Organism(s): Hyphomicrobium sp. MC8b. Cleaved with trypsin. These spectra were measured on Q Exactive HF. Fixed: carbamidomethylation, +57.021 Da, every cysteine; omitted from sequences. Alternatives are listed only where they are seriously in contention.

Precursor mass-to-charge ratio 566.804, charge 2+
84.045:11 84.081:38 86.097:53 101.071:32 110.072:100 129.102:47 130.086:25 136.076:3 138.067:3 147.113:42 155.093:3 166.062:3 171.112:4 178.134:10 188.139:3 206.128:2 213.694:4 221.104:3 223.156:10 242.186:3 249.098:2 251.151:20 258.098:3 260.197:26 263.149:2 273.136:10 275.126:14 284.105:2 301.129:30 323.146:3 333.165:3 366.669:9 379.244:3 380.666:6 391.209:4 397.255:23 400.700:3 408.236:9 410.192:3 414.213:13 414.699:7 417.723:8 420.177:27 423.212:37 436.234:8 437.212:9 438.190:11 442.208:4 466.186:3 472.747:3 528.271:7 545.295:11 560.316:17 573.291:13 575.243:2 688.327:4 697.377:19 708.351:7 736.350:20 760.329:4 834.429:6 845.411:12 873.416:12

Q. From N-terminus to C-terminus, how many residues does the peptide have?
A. 9 residues long.

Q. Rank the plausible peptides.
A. LGQHHYHLK
Confidence: almost certain

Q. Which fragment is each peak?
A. immonium Q-NH3 at 84.045; immonium K-NH3 at 84.081; immonium L/I at 86.097; immonium Q at 101.071; immonium H at 110.072; y(1)-H2O+ at 129.102; y(1)-NH3+ at 130.086; immonium Y at 136.076; y(1)+ at 147.113; b(2)+ at 171.112; HL-CO internal at 223.156; y(2)-H2O+ at 242.186; HL internal at 251.151; y(2)+ at 260.197; HY-CO internal at 273.136; HH internal at 275.126; HY internal at 301.129; GQH internal at 323.146; y(3)-H2O+ at 379.244; y(3)+ at 397.255; a(4)+ at 408.236; YHL internal at 414.213; y(6)++ at 417.723; b(4)+ at 436.234; b(7)++ at 437.212; HHY internal at 438.190; a(5)+ at 545.295; y(4)+ at 560.316; b(5)+ at 573.291; HHYH internal at 575.243; y(5)+ at 697.377; b(6)+ at 736.350; y(6)+ at 834.429; a(7)+ at 845.411; b(7)+ at 873.416

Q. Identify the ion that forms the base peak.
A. Identity of m/z 110.072: immonium H - the immonium ion of histidine.

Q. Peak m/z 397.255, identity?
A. The peak at m/z 397.255 comes from y(3)+, that is, the last 3 residues (HLK), charge 1+.

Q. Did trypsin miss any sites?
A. No missed cleavages.